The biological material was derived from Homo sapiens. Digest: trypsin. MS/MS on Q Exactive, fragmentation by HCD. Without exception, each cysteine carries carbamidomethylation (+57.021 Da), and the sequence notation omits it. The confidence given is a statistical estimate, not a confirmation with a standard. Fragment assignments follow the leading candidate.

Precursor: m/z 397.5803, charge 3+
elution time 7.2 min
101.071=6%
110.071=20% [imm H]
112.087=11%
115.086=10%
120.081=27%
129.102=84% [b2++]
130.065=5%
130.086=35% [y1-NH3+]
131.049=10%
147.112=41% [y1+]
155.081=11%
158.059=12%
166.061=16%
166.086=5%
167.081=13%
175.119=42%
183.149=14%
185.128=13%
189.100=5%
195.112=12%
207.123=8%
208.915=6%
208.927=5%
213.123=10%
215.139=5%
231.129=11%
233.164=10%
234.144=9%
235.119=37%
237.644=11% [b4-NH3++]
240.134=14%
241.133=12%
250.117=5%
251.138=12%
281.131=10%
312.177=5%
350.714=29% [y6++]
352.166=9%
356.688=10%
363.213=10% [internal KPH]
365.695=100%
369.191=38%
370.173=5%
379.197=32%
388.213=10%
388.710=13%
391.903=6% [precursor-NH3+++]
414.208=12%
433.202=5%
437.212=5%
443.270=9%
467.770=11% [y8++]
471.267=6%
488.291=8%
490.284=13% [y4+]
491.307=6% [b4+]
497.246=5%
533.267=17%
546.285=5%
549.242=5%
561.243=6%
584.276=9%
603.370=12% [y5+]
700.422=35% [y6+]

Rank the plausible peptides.
* KKPHPIETLK 99%

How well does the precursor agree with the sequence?
+0.7 ppm, based on a calculated m/z of 397.5800.